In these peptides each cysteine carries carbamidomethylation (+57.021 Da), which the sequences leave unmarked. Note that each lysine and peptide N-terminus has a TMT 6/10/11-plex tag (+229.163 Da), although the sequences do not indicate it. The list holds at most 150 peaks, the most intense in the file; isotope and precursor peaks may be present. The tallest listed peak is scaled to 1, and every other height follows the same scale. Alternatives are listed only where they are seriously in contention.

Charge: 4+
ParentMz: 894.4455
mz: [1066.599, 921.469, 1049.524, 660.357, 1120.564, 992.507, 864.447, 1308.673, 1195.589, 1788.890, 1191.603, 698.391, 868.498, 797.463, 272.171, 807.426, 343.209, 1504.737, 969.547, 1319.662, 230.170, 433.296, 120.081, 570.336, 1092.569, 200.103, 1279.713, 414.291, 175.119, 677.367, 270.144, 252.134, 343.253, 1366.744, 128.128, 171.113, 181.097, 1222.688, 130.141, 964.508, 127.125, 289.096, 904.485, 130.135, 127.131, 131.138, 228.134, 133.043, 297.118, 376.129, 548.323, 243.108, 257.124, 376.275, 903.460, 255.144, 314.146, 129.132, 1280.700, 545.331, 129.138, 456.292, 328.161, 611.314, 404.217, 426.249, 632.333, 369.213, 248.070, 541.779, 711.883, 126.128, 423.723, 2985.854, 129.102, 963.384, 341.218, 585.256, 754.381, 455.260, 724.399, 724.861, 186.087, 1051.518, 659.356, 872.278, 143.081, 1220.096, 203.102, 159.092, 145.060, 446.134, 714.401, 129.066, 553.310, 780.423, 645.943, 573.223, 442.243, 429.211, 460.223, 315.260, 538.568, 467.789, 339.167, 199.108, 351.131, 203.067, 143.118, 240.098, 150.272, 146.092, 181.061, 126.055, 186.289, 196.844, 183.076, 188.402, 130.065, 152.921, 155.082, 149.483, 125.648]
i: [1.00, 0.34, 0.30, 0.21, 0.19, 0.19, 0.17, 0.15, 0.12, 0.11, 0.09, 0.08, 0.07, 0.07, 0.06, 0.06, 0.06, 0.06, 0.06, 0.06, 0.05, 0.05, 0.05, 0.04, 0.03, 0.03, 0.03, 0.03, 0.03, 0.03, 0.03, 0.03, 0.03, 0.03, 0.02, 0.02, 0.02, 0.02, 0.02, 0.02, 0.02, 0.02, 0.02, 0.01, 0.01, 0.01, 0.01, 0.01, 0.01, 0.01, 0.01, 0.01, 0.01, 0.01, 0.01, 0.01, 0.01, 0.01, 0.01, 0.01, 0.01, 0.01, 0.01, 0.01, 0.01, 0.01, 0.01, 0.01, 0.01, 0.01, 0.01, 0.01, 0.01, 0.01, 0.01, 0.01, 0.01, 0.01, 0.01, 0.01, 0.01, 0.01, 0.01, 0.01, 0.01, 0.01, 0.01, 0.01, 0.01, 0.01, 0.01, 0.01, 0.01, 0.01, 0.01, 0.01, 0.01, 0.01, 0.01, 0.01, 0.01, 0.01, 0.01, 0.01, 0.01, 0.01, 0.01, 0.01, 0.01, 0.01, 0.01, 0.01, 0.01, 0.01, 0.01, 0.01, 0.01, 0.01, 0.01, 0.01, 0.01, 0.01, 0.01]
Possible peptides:
1. LAMDFGGAGAAQQGLTDSCQSGGVPTAVQNLAPR - 0.99
Modifications: only the fixed ones
Error: +0.6 ppm
Cleavages seen: 26 of 33
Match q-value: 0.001
Neutral mass: 3573.753 Da
Annotation: {"175.119": "y1+ +R", "272.171": "y2+ +P", "343.209": "y3+ +A", "456.292": "y4+ +L", "570.336": "y5+ +N", "698.391": "y6+ +Q", "797.463": "y7+ +V", "868.498": "y8+ +A", "969.547": "y9+ +T", "1066.599": "y10+ +P", "1222.688": "y12+ +GV", "1279.713": "y13+ +G", "1366.744": "y14+ +S", "343.253": "b1+ +L", "414.291": "b2+ +A", "545.331": "b3+ +M", "660.357": "b4+ +D", "807.426": "b5+ +F", "864.447": "b6+ +G", "921.469": "b7+ +G", "992.507": "b8+ +A", "1049.524": "b9+ +G", "1120.564": "b10+ +A", "1191.603": "b11+ +A", "1319.662": "b12+ +Q", "1504.737": "b14+ +QG", "255.144": "y2-NH3+", "553.310": "y5-NH3+", "903.460": "b7-H2O+", "315.260": "a1+", "964.508": "a8+", "1092.569": "a10+", "129.066": "internal-GA", "143.081": "internal-AA", "143.118": "internal-GL-CO", "145.060": "internal-SG", "171.113": "internal-GL", "181.097": "internal-PT-H2O", "186.087": "internal-QG", "199.108": "internal-PT", "200.103": "internal-AQ", "203.067": "internal-DS", "228.134": "internal-VQ", "243.108": "internal-QN", "248.070": "internal-SC", "252.134": "internal-PTA-H2O", "257.124": "internal-QQ", "270.144": "internal-PTA", "289.096": "internal-CQ", "314.146": "internal-QQG", "328.161": "internal-AQQ", "369.213": "internal-VPTA", "376.129": "internal-SCQ", "455.260": "internal-VQNL", "611.314": "internal-PTAVQN", "120.081": "imm F", "133.043": "imm C(cam)", "230.170": "cleaved tag", "126.128": "reporter ion", "127.125": "reporter ion", "127.131": "reporter ion", "128.128": "reporter ion", "129.132": "reporter ion", "129.138": "reporter ion", "130.135": "reporter ion", "130.141": "reporter ion", "131.138": "reporter ion"}

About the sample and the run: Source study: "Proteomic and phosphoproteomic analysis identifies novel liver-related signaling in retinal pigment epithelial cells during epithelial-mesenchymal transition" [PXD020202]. The material is from Homo sapiens. Conditions of this sample: strain: hiPSC-derived retinal pigment epithelium (from IMR-90 fibroblast iPSCs); material: cells. Protein digestion was performed with trypsin. Recorded on Q Exactive. Charge deconvolution was applied to those fragments whose charge was readable.